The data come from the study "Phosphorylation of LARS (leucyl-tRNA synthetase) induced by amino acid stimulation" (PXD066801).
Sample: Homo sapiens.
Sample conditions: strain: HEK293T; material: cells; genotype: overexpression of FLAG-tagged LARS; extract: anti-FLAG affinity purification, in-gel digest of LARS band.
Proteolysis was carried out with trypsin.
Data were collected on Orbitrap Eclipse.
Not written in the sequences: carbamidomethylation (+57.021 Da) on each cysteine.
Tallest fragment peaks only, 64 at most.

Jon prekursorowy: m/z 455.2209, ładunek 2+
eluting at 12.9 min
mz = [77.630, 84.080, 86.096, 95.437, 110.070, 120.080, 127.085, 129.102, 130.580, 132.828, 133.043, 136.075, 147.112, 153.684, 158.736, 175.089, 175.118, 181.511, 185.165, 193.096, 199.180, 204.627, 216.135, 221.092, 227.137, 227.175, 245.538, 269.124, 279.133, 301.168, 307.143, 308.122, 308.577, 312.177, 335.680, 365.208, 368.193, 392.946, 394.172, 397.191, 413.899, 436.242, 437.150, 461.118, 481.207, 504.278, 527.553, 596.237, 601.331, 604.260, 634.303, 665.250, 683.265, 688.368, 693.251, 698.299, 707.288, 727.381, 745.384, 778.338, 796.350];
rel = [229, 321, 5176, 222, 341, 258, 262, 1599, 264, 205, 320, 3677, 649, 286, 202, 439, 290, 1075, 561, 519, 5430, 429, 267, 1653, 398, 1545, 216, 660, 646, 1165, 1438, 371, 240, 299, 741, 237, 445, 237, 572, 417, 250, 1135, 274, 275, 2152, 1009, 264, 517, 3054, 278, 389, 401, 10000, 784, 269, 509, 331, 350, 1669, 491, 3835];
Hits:
1. ILSDSSCK, probability 0.99
PTMs: only the fixed ones | Formula: C36H64N10O15S | Precursor mass error: -0.1 ppm | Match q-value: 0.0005 | Source protein: Serine protease 1 (PRSS1, P00760) | Cleavage: one end was not made by the enzyme | Residues whose order the peaks leave open: none
Ion assignments: 84.080 (Imm-K-NH3); 86.096 (Imm-L/I); 129.102 (y1-H2O); 133.043 (Imm-C(cam)); 147.112 (y1); 199.180 (a2); 227.175 (b2); 307.143 (y2); 394.172 (y3); 481.207 (y4); 596.237 (y5); 665.250 (y6-H2O); 683.265 (y6); 778.338 (y7-H2O); 796.350 (y7)